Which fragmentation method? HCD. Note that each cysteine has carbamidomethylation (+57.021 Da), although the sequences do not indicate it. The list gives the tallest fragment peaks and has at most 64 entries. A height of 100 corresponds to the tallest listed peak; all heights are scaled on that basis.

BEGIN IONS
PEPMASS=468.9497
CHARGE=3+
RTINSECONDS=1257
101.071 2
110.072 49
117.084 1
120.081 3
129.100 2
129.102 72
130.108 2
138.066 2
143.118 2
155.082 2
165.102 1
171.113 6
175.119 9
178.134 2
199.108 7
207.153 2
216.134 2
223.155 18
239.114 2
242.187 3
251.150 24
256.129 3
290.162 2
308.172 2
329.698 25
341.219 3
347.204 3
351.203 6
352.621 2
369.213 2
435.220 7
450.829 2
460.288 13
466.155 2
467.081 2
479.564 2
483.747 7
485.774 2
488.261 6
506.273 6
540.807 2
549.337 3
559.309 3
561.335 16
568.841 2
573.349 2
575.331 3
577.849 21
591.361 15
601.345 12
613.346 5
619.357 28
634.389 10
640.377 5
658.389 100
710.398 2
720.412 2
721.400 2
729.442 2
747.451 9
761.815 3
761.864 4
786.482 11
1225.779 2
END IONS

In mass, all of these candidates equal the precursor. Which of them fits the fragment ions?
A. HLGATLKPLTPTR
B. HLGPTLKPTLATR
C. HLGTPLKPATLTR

Answer B: HLGPTLKPTLATR. The matched b and y ions number 6 for A, 15 for B and 13 for C.

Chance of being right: 99%
Peaks accounted for:
ion	m/z
y1+	175.119
y3+	347.204
y4+	460.288
y5+	561.335
y6+	658.389
y6++	329.698
y7+	786.482
y10++	549.337
y11++	577.849
y12++	634.389
b2+	251.150
b3+	308.172
b5+	506.273
b6+	619.357
b7+	747.451
y3-H2O++	165.102
y6-H2O+	640.377
y11-H2O++	568.841
b3-H2O+	290.162
b5-H2O+	488.261
b6-H2O+	601.345
b7-H2O+	729.442
a2+	223.155
a6+	591.361
internal LG-CO	143.118
internal GP	155.082
internal LG	171.113
internal PT	199.108
internal LK	242.187
internal GPT	256.129
internal LGPT	369.213
Imm-H	110.072